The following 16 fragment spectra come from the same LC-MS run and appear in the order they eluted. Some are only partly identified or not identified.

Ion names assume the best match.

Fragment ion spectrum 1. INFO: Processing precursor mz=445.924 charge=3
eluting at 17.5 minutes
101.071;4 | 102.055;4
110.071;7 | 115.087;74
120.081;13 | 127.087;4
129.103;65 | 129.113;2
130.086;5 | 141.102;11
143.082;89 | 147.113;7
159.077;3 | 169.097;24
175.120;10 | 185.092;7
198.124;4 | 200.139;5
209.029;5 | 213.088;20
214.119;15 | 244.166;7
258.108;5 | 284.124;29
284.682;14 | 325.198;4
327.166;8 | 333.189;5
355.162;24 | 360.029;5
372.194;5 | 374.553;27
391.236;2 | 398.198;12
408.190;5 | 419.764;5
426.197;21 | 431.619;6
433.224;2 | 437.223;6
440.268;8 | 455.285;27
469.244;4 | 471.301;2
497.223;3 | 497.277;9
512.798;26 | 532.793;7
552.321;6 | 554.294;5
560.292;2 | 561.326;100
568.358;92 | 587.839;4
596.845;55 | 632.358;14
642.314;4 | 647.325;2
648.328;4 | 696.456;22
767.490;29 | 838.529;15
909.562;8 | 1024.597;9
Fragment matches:
147.113: y1
244.166: y2
471.301: y4
568.358: y5
284.682: y5^2
696.456: y6
767.490: y7
838.529: y8
419.764: y8^2
909.562: y9
455.285: y9^2
1024.597: y10
512.798: y10^2
561.326: y11^2
374.553: y11^3
596.845: y12^2
632.358: y13^2
143.082: b2
214.119: b3
426.197: b5
129.103: y1-H2O
130.086: y1-NH3
552.321: y11-H2O^2
587.839: y12-H2O^2
408.190: b5-H2O
115.087: a2
141.102: int AP-CO
169.097: int AP
185.092: int PD-CO
200.139: int AK
213.088: int PD
258.108: int DAA
284.124: int APD
325.198: int PAR
355.162: int AAPD
554.294: int PDAAAK
129.113: imm(R)
Suggested sequence: AAAPDAAAKPARPK with an M+1 precursor (confidence 99%)
Formula: C58H99N19O17
Cleavages seen: 12 of 13
Observed mass: 1334.750 Da (M+1 peak)

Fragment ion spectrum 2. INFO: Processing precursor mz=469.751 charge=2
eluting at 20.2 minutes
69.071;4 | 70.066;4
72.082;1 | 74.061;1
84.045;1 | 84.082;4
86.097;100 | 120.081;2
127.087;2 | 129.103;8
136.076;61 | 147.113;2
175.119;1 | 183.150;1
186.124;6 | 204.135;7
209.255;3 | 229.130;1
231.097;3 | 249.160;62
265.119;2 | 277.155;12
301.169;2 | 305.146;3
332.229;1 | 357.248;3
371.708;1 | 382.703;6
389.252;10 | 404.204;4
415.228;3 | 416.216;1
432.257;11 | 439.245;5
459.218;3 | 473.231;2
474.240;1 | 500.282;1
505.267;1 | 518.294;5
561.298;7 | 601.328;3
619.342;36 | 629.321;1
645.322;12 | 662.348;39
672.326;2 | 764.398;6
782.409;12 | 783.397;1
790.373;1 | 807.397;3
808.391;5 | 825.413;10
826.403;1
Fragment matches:
147.113: y1
204.135: y2
432.257: y4
561.298: y5
662.348: y6
825.413: y7
277.155: b2
129.103: y1-H2O
186.124: y2-H2O
415.228: y4-NH3
645.322: y6-NH3
807.397: y7-H2O
808.391: y7-NH3
404.204: y7-H2O^2
249.160: a2
229.130: int GK[Carbamyl]
231.097: int TE
265.119: int YT
459.218: int TEGK[Carbamyl]
74.061: imm(T)
84.045: imm(E-H2O)
84.082: imm(K-NH3)
86.097: imm(L/I)
136.076: imm(Y)
Suggested sequence: IYTEGK[Carbamyl]GK (confidence 60%); or none of these (confidence 40%)
Observed mass: 937.487 Da

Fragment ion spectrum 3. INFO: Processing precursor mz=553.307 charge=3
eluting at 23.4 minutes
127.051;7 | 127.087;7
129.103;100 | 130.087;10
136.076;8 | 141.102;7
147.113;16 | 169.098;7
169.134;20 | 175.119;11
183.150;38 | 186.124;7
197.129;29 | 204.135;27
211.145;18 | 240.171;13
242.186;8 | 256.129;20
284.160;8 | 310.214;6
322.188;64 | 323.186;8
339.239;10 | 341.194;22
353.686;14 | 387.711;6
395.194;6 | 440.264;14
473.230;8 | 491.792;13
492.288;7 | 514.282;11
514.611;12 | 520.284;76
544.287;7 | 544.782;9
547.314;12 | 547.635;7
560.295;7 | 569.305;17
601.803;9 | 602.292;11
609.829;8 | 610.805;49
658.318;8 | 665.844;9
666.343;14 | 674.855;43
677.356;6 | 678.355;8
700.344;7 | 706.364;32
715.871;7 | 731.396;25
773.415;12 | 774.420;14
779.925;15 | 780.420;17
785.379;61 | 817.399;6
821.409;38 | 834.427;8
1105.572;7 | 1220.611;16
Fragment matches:
147.113: y1
204.135: y2
341.194: y3
440.264: y4
569.305: y5
706.364: y6
353.686: y6^2
834.427: y7
1105.572: y10
1220.611: y11
610.805: y11^2
674.855: y12^2
731.396: y13^2
779.925: y14^2
520.284: y14^3
197.129: b2
310.214: b3
609.829: b11^2
129.103: y1-H2O
130.087: y1-NH3
186.124: y2-H2O
323.186: y3-H2O
817.399: y7-NH3
544.287: y10-H2O^2
544.782: y10-NH3^2
601.803: y11-H2O^2
602.292: y11-NH3^2
665.844: y12-H2O^2
666.343: y12-NH3^2
211.145: b4-NH3^2
169.134: a2
547.635: p-NH3^3
242.186: int LK
339.239: int PLK
780.420: y14^2 13C
Suggested sequence: VPLKN[Deamidated]GTLQHEVHGK (confidence 98%)
Formula: C73H120N22O22
Cleavages seen: 12 of 14
Observed mass: 1656.899 Da

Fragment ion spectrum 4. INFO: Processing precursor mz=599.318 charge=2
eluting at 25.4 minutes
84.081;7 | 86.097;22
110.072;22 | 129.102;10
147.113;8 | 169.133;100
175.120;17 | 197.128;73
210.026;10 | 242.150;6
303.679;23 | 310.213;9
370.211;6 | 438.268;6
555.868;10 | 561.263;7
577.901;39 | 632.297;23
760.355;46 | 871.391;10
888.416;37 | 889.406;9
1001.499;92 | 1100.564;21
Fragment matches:
175.120: y1
561.263: y4
632.297: y5
760.355: y6
888.416: y7
1001.499: y8
1100.564: y9
197.128: b2
310.213: b3
438.268: b4
871.391: y7-NH3
169.133: a2
242.150: int LQ
370.211: int LQQ
86.097: imm(L/I)
Suggested sequence: PVLQQAEQER (confidence 99%)
Formula: C50H84N16O18
Cleavages seen: 7 of 9
Observed mass: 1196.621 Da
Termini: one end was not made by the enzyme

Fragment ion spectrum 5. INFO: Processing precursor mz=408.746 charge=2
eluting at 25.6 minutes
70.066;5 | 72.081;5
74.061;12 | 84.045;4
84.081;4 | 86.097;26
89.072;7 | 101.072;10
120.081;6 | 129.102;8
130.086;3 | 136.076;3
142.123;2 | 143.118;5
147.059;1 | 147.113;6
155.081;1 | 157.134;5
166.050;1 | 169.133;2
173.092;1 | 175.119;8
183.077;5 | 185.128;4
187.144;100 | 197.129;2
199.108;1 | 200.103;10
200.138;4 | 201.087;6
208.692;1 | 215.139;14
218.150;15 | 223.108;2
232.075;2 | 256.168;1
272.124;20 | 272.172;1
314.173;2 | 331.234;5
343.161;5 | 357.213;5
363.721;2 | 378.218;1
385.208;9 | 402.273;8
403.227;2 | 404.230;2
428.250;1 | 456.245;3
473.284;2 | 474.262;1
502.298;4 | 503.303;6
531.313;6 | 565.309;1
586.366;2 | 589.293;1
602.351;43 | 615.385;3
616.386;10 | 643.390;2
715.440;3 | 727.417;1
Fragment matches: no assignments
Suggested sequence: unassigned
Observed mass: 815.477 Da

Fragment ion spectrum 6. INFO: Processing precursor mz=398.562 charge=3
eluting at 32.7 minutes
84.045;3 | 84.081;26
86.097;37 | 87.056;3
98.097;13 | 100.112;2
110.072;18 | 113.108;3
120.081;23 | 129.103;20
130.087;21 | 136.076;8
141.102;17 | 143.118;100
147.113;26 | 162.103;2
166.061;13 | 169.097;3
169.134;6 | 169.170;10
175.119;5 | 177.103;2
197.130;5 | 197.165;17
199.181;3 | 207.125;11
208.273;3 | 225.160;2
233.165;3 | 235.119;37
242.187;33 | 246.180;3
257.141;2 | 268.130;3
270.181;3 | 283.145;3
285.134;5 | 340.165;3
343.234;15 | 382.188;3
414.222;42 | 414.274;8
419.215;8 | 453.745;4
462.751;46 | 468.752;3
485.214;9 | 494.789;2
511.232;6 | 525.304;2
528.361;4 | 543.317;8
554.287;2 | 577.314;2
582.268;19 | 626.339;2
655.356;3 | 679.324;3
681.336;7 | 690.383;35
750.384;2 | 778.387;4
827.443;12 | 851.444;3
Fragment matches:
147.113: y1
246.180: y2
343.234: y3
414.274: y4
543.317: y5
690.383: y6
827.443: y7
414.222: y7^2
462.751: y8^2
270.181: b2
851.444: b7
129.103: y1-H2O
130.087: y1-NH3
525.304: y5-H2O
453.745: y8-H2O^2
143.118: a1
242.187: a2
141.102: int AP-CO
169.097: int AP
169.134: int VP-CO
197.130: int VP
207.125: int PH-CO
235.119: int PH
257.141: int HF-CO
285.134: int HF
382.188: int PHF
485.214: int HFEA
511.232: int PHFE
582.268: int PHFEA
679.324: int PHFEAP
84.045: imm(E-H2O)
84.081: imm(K-NH3)
86.097: imm(L/I)
110.072: imm(H)
120.081: imm(F)
Suggested sequence: [Carbamidomethyl]-LVPHFEAPVK (confidence 60%); or none of these (confidence 40%)
Observed mass: 1192.664 Da

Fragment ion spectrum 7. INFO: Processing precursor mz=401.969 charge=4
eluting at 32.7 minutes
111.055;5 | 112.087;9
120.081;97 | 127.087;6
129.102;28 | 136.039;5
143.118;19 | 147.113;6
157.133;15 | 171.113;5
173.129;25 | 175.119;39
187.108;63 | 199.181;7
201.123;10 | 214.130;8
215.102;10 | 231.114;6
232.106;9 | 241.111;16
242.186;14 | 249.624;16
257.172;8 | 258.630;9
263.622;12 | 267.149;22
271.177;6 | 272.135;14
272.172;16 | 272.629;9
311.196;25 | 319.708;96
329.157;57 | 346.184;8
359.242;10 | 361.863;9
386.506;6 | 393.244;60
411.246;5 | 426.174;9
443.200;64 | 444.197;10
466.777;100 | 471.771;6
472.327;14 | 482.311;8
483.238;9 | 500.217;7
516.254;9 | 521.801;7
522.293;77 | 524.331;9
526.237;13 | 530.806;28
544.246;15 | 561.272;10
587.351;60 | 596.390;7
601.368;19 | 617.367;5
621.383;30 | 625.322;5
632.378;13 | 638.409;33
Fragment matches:
175.119: y1
272.172: y2
638.409: y5
319.708: y5^2
393.244: y6^2
466.777: y7^2
530.806: y8^2
214.130: b2
329.157: b3
443.200: b4
544.246: b5
272.629: b5^2
411.246: y3-NH3
524.331: y4-NH3
621.383: y5-NH3
311.196: y5-NH3^2
522.293: y8-NH3^2
426.174: b4-NH3
526.237: b5-H2O
263.622: b5-H2O^2
516.254: a5
112.087: imm(R-NH3)
120.081: imm(F)
Suggested sequence: RGDNTQFFPLRPR with an M+1 precursor (confidence 99%)
Formula: C71H110N24O19
Cleavages seen: 9 of 12
Observed mass: 1603.847 Da (M+1 peak)

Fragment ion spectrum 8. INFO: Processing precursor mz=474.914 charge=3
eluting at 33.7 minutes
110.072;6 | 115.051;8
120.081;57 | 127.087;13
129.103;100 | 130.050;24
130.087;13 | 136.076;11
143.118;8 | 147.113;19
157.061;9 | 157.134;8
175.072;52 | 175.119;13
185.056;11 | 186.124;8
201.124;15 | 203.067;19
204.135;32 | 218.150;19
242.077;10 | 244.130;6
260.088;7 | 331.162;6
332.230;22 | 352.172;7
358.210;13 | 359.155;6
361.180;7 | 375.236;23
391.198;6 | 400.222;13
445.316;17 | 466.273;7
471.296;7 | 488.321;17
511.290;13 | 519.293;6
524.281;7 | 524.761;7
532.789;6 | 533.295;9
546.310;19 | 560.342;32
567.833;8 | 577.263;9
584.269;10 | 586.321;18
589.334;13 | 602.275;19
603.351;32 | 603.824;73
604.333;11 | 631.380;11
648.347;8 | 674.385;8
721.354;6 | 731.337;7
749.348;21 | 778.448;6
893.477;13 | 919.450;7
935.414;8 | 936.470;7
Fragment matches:
147.113: y1
204.135: y2
375.236: y3
488.321: y4
603.351: y5
674.385: y6
936.470: y8
532.789: y9^2
203.067: b2
260.088: b3
359.155: b4
244.130: b5^2
602.275: b6
749.348: b7
935.414: b9
129.103: y1-H2O
130.087: y1-NH3
186.124: y2-H2O
358.210: y3-NH3
471.296: y4-NH3
586.321: y5-NH3
919.450: y8-NH3
524.281: y9-NH3^2
185.056: b2-H2O
242.077: b3-H2O
584.269: b6-H2O
731.337: b7-H2O
175.072: a2
331.162: a4
721.354: a7
391.198: int KDF
400.222: int DLK[Carbamyl]
120.081: imm(F)
Suggested sequence: DSGVKDFADLK[Carbamyl]GK (confidence 90%)
Formula: C61H99N17O22
Cleavages seen: 11 of 12
Observed mass: 1421.720 Da

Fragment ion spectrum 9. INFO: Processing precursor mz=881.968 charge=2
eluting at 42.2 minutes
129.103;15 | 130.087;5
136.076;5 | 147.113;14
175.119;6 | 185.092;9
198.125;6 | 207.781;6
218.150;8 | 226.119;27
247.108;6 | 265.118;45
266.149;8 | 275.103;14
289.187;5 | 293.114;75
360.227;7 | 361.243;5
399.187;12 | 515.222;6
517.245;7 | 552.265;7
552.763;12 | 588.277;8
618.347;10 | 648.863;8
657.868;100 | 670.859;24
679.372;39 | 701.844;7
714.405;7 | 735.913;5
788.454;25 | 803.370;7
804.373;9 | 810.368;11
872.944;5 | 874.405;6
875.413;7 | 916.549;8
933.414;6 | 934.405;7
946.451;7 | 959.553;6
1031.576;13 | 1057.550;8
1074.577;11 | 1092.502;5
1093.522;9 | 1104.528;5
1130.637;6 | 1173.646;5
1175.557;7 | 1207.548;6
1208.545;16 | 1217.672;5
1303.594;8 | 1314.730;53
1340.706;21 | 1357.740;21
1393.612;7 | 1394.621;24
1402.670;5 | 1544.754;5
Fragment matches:
147.113: y1
361.243: y3
618.347: y5
788.454: y7
959.553: y8
1074.577: y9
1173.646: y10
1357.740: y12
679.372: y12^2
735.913: y13^2
293.114: b2
804.373: b7
1402.670: b12
701.844: b12^2
129.103: y1-H2O
130.087: y1-NH3
714.405: y6-NH3
1057.550: y9-NH3
1340.706: y12-NH3
670.859: y12-NH3^2
275.103: b2-H2O
265.118: a2
185.092: int PS
399.187: int PSVD
136.076: imm(Y)
Suggested sequence: EYIPSVDK[Carbamyl]GIQETLK (confidence 35%); or none of these (confidence 65%)
Observed mass: 1761.921 Da

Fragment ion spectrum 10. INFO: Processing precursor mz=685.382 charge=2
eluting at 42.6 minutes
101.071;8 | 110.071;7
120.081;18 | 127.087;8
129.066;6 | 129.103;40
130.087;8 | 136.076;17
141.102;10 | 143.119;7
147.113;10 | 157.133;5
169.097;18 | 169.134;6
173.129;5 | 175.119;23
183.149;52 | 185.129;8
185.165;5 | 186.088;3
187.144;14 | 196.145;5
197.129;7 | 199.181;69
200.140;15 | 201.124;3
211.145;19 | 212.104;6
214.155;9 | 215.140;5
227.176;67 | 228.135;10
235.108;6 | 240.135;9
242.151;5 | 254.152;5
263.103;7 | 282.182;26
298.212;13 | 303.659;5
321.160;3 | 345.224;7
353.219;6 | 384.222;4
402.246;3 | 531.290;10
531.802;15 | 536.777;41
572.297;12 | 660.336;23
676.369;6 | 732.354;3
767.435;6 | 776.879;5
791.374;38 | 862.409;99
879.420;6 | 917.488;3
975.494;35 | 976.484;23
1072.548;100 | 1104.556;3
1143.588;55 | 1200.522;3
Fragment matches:
175.119: y1
345.224: y3
531.290: y4
660.336: y5
791.374: y6
862.409: y7
975.494: y8
1072.548: y9
536.777: y9^2
1143.588: y10
572.297: y10^2
227.176: b2
298.212: b3
199.181: a2
676.369: p-H2O^2
141.102: int AP-CO
157.133: int IA-CO
169.097: int AP
183.149: int PI-CO
185.129: int IA
211.145: int PI
282.182: int IAP
353.219: int APIA
Suggested sequence: LIAPIAMEE[Carbamidomethyl]GLR (confidence 65%); or none of these (confidence 35%)
Observed mass: 1368.749 Da

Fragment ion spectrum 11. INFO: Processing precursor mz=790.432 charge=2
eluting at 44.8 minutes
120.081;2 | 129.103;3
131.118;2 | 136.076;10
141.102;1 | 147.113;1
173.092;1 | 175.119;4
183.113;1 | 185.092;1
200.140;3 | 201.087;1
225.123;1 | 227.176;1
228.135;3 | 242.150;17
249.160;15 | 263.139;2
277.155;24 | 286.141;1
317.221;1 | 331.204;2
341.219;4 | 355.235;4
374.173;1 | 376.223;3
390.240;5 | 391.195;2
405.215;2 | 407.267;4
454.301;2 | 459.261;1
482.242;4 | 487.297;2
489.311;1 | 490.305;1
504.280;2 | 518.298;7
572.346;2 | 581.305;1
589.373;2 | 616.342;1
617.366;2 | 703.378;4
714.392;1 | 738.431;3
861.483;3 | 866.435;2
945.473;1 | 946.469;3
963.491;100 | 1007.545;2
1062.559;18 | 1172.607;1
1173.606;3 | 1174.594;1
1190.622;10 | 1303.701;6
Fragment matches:
175.119: y1
487.297: y4
616.342: y5
703.378: y6
963.491: y8
1062.559: y9
1190.622: y10
1303.701: y11
277.155: b2
390.240: b3
518.298: b4
617.366: b5
945.473: y8-H2O
946.469: y8-NH3
1172.607: y10-H2O
249.160: a2
490.305: a4
589.373: a5
200.140: int QV-CO
227.176: int LL
228.135: int QV
242.150: int LQ
341.219: int LQV
355.235: int LLQ
454.301: int LLQV
120.081: imm(F)
136.076: imm(Y)
Suggested sequence: YLLQVP[Oxidation]FSELQAR (confidence 50%); or none of these (confidence 50%)
Observed mass: 1578.849 Da

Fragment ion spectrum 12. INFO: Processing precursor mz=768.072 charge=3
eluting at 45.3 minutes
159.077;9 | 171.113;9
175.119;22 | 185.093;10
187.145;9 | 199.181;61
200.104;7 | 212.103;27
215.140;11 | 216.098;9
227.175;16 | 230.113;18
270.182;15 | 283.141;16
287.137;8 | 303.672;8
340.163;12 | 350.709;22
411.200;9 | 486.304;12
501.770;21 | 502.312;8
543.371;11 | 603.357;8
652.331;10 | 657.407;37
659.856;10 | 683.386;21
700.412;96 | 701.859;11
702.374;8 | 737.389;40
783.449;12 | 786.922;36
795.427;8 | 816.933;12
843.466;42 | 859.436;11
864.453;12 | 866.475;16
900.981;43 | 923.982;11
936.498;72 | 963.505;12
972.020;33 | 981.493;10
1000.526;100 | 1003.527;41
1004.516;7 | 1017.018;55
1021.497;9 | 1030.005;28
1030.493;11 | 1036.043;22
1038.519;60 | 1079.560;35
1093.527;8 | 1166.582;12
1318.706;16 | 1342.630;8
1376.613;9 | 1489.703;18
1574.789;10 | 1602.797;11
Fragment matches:
175.119: y1
502.312: y4
603.357: y5
700.412: y6
350.709: y6^2
816.933: y13^2
866.475: y14^2
923.982: y15^2
981.493: y16^2
1038.519: y17^2
227.175: b2
1342.630: b11
1489.703: b12
1602.797: b13
683.386: y6-NH3
1030.005: y17-NH3^2
652.331: b6-H2O
199.181: a2
1574.789: a13
Suggested sequence: LINDDVWNRDTFIPTVGK[Carbamyl]R (confidence 80%); or none of these (confidence 20%)
Observed mass: 2301.194 Da

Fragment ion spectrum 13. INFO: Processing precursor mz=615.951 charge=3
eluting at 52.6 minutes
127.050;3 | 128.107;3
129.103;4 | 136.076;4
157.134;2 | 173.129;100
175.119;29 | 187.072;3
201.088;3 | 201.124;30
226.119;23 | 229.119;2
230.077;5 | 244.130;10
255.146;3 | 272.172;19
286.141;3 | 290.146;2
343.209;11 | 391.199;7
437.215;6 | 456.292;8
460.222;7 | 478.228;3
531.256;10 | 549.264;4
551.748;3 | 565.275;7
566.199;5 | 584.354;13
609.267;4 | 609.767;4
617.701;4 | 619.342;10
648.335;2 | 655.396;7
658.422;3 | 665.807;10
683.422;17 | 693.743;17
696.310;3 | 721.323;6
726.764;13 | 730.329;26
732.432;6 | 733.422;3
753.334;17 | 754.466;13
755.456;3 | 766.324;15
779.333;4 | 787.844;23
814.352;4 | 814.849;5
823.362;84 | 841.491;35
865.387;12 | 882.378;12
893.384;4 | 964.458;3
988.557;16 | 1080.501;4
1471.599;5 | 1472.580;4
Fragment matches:
175.119: y1
290.146: y2
437.215: y3
565.275: y4
696.310: y5
753.334: y6
882.378: y7
609.267: y10^2
665.807: y11^2
730.329: y12^2
787.844: y13^2
823.362: y14^2
201.124: b2
766.324: b7
865.387: b8
964.458: b9
721.323: y12-H2O^2
779.333: y13-NH3^2
814.352: y14-H2O^2
814.849: y14-NH3^2
173.129: a2
187.072: int AD
229.119: int VE
286.141: int VEG
609.767: y10^2 13C
Suggested sequence: SLADELDVVEGMQFDR + a sodium ion in place of a proton (+21.982 Da) (site open) (confidence 90%)
Observed mass: 1844.831 Da

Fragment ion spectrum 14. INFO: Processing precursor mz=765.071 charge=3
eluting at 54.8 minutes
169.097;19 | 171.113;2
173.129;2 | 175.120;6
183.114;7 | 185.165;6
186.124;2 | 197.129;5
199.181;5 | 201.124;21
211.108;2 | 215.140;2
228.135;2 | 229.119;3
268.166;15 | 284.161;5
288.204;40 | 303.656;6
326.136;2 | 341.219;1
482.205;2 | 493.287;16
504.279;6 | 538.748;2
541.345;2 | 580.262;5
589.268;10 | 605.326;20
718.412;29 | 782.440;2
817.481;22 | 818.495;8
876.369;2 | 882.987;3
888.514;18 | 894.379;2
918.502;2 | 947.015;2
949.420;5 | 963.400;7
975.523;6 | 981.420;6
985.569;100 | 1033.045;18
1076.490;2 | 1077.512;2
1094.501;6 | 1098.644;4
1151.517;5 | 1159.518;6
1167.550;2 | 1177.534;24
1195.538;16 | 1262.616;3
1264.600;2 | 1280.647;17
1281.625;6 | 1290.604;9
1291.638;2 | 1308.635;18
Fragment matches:
175.120: y1
288.204: y2
504.279: y4
605.326: y5
718.412: y6
817.481: y7
888.514: y8
985.569: y9
493.287: y9^2
1098.644: y10
882.987: y16^2
918.502: y17^2
947.015: y18^2
975.523: y19^2
1033.045: y20^2
229.119: b2
894.379: b9
981.420: b10
1094.501: b11
1195.538: b12
1308.635: b13
211.108: b2-H2O
326.136: b3-H2O
876.369: b9-H2O
963.400: b10-H2O
1076.490: b11-H2O
1177.534: b12-H2O
1290.604: b13-H2O
201.124: a2
1167.550: a12
169.097: int PA
171.113: int AV
197.129: int TL-H2O
215.140: int TL
268.166: int PAV
Suggested sequence: EVDGGAETLSLTLPAVITTDLR and a sodium ion in place of a proton (+21.982 Da), position not fixed by the fragments (confidence 90%)
Observed mass: 2292.191 Da

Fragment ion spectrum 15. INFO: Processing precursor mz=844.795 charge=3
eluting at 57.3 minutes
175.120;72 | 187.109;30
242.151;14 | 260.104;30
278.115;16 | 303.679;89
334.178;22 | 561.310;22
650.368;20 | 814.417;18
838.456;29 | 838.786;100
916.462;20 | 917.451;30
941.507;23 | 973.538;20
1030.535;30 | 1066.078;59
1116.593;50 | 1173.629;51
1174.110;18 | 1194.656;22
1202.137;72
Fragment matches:
175.120: y1
650.368: y5
561.310: y9^2
1066.078: y18^2
1116.593: y19^2
1173.629: y20^2
1202.137: y21^2
814.417: b8
941.507: b17^2
838.456: p-H2O^3
838.786: p-NH3^3
242.151: int LQ
Suggested sequence: KGNTGENLLQLLESRLDNVVYR with an M+1 precursor (confidence 90%)
Formula: C109H183N33O36
Cleavages seen: 8 of 21
Observed mass: 2531.363 Da (M+1 peak)

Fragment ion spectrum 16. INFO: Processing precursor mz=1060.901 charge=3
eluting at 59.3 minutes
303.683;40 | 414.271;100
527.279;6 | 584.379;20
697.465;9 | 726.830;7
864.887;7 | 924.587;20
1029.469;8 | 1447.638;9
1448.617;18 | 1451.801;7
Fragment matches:
414.271: y4
584.379: y6
697.465: y7
924.587: y9
1447.638: b14
Suggested sequence: SSHDGLM[Oxidation]VFTGNANPALAQEVVNILGIPLGK with an M+2 precursor (confidence 20%); or SSHDGLM[Oxidation]VFTGN[Deamidated]ANPALAQEVVNILGIPLGK with an M+1 precursor (confidence 20%); or SSHDGLM[Oxidation]VFTGNAN[Deamidated]PALAQEVVNILGIPLGK with an M+1 precursor (confidence 15%); or none of these (confidence 45%)
A deamidated peptide is hard to tell from a heavier isotope of the unmodified one.
Observed mass: 3179.681 Da (M+2 peak)

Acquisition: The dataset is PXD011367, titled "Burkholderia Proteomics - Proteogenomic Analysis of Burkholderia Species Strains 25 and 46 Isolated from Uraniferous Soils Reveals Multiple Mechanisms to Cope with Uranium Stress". organism=Burkholderia sp. H5.7(2011). Two Burkholderia strains isolated from uranium-contaminated soil were grown in microcosms with or without uranyl nitrate to study how they cope with uranium stress. Cell proteomes from treated and untreated cultures at day 1, the time of maximum uranium depletion, were compared by label-free shotgun proteomics alongside genome sequencing. The sample: strain: SRS-46; genome: SAMN08567954; material: cells; treatment: untreated (no uranium); dose: 0 µM uranium; time: 1 day; medium: 4 M medium with 0.04% yeast extract. The peptides come from proteins digested with trypsin. Mass spectrometer: Q Exactive.